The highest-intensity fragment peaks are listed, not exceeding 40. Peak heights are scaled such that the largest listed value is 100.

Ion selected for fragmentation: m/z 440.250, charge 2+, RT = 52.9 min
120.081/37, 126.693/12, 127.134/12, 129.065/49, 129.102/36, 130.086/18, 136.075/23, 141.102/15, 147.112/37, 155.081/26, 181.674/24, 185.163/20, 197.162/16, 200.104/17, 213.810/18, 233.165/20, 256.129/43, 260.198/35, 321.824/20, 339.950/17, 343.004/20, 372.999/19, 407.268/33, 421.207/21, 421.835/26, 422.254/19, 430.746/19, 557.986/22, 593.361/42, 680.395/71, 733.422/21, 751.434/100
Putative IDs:
1) GAASSVFIK: very high, 99%
Theoretical neutral mass: 878.4862 Da; Backbone bonds with an ion: 6 of 8; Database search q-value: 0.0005; Neutral mass: 878.485 Da
What each peak is: 120.08 [immonium F], 129.07 [b2], 129.10 [y1-H2O], 130.09 [y1-NH3], 147.11 [y1], 200.10 [b3], 260.20 [y2], 407.27 [y3], 421.21 [int. SSVF], 593.36 [y5], 680.40 [y6], 733.42 [y7-H2O], 751.43 [y7]

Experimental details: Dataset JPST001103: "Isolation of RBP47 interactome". organism=Arabidopsis thaliana. Experimental condition: material: leaf; extract: anti-GFP immunoprecipitate, on-bead tryptic digest. Proteins were cut into peptides with trypsin. Recorded on LTQ Orbitrap.